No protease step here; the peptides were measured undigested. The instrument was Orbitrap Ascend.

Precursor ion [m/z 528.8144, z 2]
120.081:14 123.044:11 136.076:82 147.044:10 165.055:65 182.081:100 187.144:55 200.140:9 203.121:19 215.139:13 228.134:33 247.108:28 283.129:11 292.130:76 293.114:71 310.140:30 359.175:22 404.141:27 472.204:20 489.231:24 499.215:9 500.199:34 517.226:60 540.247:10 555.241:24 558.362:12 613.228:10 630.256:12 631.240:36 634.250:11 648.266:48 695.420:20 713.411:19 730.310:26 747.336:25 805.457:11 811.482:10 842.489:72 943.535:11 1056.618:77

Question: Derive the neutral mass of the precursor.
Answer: M = (m/z − 1.00728) × 2 = 1055.614 Da.

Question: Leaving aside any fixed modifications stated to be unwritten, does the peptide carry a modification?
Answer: No, there is none to report.

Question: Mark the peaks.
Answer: 120.081 [imm F] | 187.144 [a2] | 215.139 [b2] | 228.134 [y2-H2O] | 558.362 [y5] | 695.420 [y6] | 811.482 [b7] | 842.489 [y7] | 1056.618 [prec]

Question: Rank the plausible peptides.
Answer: {"TLFHKALNL": "near certain, 99%"}
Probable second peptide in the scan: SSDNIMVQY [z=2] - 182.081 [y1] | 310.140 [y2] | 404.141 [b4] | 517.226 [b5] | 540.247 [y4] | 648.266 [b6] | 747.336 [b7]